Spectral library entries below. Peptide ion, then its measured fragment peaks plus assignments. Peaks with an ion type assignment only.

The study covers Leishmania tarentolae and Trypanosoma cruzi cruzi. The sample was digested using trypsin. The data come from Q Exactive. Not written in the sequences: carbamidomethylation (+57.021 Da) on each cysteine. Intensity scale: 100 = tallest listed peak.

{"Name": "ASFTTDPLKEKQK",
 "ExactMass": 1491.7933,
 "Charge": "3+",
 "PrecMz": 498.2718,
 "peak_mz": [120.081,594.334,435.773,870.538,667.870,131.081,543.811,207.113,159.076,129.102,711.386,660.401,249.122,985.563,493.285,221.128,130.086,147.113,658.862,585.331,235.106,532.306,534.804,426.768,724.437,231.112,773.479,596.374,427.264,288.132,258.146,318.129,484.280,386.239,445.582,403.265],
 "rel": [100,72,62,52,38,29,28,25,18,18,18,15,15,14,13,12,11,9,9,8,8,8,7,7,7,6,6,6,6,6,5,5,5,5,5,5],
 "ion": ["imm. F","y10++","y7++","y7","y11++","a2","y9++","internal SF-CO","b2","y1-H2O","y12++","y5","internal FT","y8","y8++","internal FT-CO","y1-NH3","y1","y11-H2O++","y10-H2O++","internal SF","y4","y9-H2O++","y7-H2O++","internal PLKEKQ","internal FT-H2O","y6","internal PLKEK","y7-NH3++","b3-H2O","y2-NH3","internal TTD","y8-H2O++","y3-NH3","y11+++","y3"]}
Estimated confidence: 99%

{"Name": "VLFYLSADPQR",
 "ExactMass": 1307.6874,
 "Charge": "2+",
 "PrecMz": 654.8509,
 "peak_mz": [400.230,673.322,786.413,213.159,185.164,120.081,283.144,1096.533,949.471,136.076,311.138,175.119,424.224,586.301,383.206,360.226],
 "rel": [100,58,48,48,39,34,32,27,23,19,17,15,14,14,12,10],
 "ion": ["y3","y6","y7","b2","a2","imm. F","internal FY-CO","y9","y8","imm. Y","internal FY","y1","internal LFY","y5","y3-NH3","b3"]}
Estimated confidence: 99%

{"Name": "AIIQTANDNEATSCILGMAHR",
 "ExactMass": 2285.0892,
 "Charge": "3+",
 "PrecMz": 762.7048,
 "peak_mz": [571.276,157.133,684.359,185.128,1145.553,1044.507,1216.591,242.149,383.213,175.118,957.472,797.445,312.176,930.922,986.438,298.212,880.397,514.254,1345.637,922.413,985.933,230.075,325.184,230.112,212.102,343.194,730.344,787.850,244.091,426.267,871.882,844.874,522.752,608.794],
 "rel": [100,81,79,68,59,52,50,38,34,34,32,26,21,21,18,14,14,13,13,12,10,8,7,7,7,6,6,6,6,6,5,5,4,4],
 "ion": ["y5","a2","y6","b2","y10","y9","y11","internal IQ","y3","y1","y8","y7","y2","y17++","y18-NH3++","b3","y16++","y4","y12","y17-NH3++","y18-H2O++","internal ND","internal IQT-H2O","internal QT","internal QT-H2O","internal IQT","y13++","y14++","internal NE","b4","y16-NH3++","y15++","y9++","y11++"]}
Estimated confidence: 99%

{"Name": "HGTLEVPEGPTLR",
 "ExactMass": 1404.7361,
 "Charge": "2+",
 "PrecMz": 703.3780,
 "peak_mz": [110.071,195.087,769.420,1268.675,543.322,694.372,1211.654,1110.611,538.263,637.327,868.488,997.534,1193.635,296.133,409.218,175.119],
 "rel": [100,97,89,60,34,32,32,30,29,27,27,27,22,19,14,13],
 "ion": ["imm. H","b2","y7","y12","y5","prec-H2O++","y11","y10","b5","b6","y8","y9","y11-H2O","b3","b4","y1"]}
Estimated confidence: 99%